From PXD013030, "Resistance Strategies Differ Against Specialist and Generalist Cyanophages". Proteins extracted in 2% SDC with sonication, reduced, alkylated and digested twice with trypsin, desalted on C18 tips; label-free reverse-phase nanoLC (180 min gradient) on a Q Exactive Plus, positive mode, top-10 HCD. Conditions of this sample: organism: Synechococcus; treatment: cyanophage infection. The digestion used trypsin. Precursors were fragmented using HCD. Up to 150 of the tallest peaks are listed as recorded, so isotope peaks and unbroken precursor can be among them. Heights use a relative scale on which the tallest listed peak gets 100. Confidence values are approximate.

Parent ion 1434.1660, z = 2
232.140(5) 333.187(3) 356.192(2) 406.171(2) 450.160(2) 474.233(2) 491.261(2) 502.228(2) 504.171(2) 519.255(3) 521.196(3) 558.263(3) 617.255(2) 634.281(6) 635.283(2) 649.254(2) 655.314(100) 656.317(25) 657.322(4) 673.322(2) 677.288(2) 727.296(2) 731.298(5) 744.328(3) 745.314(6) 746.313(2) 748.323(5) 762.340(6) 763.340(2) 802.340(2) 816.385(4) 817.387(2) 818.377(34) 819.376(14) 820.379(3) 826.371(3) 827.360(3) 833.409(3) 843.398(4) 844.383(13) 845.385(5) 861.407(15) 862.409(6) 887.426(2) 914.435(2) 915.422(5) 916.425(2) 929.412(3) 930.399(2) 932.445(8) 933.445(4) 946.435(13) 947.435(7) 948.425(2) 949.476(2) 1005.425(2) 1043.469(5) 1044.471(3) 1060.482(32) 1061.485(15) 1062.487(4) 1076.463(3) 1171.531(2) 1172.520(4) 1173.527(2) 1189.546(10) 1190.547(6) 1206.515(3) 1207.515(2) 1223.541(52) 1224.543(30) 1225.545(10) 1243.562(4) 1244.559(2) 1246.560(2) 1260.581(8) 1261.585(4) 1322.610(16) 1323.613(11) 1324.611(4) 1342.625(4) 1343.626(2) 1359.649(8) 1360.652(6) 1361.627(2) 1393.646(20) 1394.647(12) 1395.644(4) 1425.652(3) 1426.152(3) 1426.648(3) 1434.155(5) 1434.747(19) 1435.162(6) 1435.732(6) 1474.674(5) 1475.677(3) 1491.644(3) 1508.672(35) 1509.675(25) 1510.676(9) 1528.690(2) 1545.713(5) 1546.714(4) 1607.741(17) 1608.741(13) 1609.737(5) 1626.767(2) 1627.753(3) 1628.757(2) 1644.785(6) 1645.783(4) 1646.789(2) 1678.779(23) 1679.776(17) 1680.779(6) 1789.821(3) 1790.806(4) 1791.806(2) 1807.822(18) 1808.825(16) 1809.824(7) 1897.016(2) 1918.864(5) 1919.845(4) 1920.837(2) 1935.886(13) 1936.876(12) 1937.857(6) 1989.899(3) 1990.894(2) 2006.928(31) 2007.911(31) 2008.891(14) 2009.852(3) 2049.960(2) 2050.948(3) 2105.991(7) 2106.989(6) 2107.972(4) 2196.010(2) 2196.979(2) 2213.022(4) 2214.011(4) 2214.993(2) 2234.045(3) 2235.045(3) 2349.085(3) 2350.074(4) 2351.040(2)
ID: LAGNYDQVAQEAVDAVYNQYPN[-17.0265]GATGR (confidence 70%)
Precursor neutral mass: 2866.317 Da
Peak assignments: y2 = 232.140; y3 = 333.187; b4 = 356.192; internal-YNQ = 406.171; internal-GNYD = 450.160; a5 = 491.261; b5-NH3 = 502.228; b5 = 519.255; internal-NYDQ = 521.196; y6 = 558.263; b6-NH3 = 617.255; b6 = 634.281; b6 iso1 = 635.283; y7 = 655.314; y7 iso1 = 656.317; y7 iso2 = 657.322; b7-H2O = 744.328; b7-NH3 = 745.314; b7-NH3 iso1 = 746.313; b7 = 762.340; b7 iso1 = 763.340; y8 = 818.377; y8 iso1 = 819.376; y8 iso2 = 820.379; a8 = 833.409; b8-H2O = 843.398; b8-NH3 = 844.383; b8-NH3 iso1 = 845.385; b8 = 861.407; b8 iso1 = 862.409; b9-H2O = 914.435; b9-NH3 = 915.422; b9-NH3 iso1 = 916.425; y9-NH3 = 929.412; b9 = 932.445; b9 iso1 = 933.445; y9 = 946.435; y9 iso1 = 947.435; b10-NH3 = 1043.469; b10-NH3 iso1 = 1044.471; y10 = 1060.482; y10 iso1 = 1061.485; y10 iso2 = 1062.487; b11-H2O = 1171.531; b11-NH3 = 1172.520; b11-NH3 iso1 = 1173.527; b11 = 1189.546; b11 iso1 = 1190.547; y11-NH3 = 1206.515; y11-NH3 iso1 = 1207.515; y11 = 1223.541; y11 iso1 = 1224.543; y11 iso2 = 1225.545; b12-NH3 = 1243.562; b12-NH3 iso1 = 1244.559; b12 = 1260.581; b12 iso1 = 1261.585; y12 = 1322.610; y12 iso1 = 1323.613; y12 iso2 = 1324.611; b13-NH3 = 1342.625; b13-NH3 iso1 = 1343.626; b13 = 1359.649; b13 iso1 = 1360.652; y13 = 1393.646; y13 iso1 = 1394.647; y13 iso2 = 1395.644; p-NH3++ = 1425.652; p-NH3++ iso1 = 1426.152; p-NH3++ iso2 = 1426.648; p++ = 1434.155; b14 = 1474.674; b14 iso1 = 1475.677; y14-NH3 = 1491.644; y14 = 1508.672; y14 iso1 = 1509.675; y14 iso2 = 1510.676; b15-NH3 = 1528.690; b15 = 1545.713; b15 iso1 = 1546.714; y15 = 1607.741; y15 iso1 = 1608.741; y15 iso2 = 1609.737; b16-H2O = 1626.767; b16-NH3 = 1627.753; b16-NH3 iso1 = 1628.757; b16 = 1644.785; b16 iso1 = 1645.783; b16 iso2 = 1646.789; y16 = 1678.779; y16 iso1 = 1679.776; y16 iso2 = 1680.779; b17-H2O = 1789.821; b17-NH3 = 1790.806; b17-NH3 iso1 = 1791.806; y18-NH3 = 1918.864; y18 = 1935.886; y18 iso1 = 1936.876; y19-NH3 = 1989.899; y19-NH3 iso1 = 1990.894; y19 = 2006.928; b19 = 2049.960; b19 iso1 = 2050.948; y20 = 2105.991; y20 iso1 = 2106.989; b20 = 2213.022; b20 iso1 = 2214.011; y21 = 2234.045; y21 iso1 = 2235.045; y22 = 2349.085; y22 iso1 = 2350.074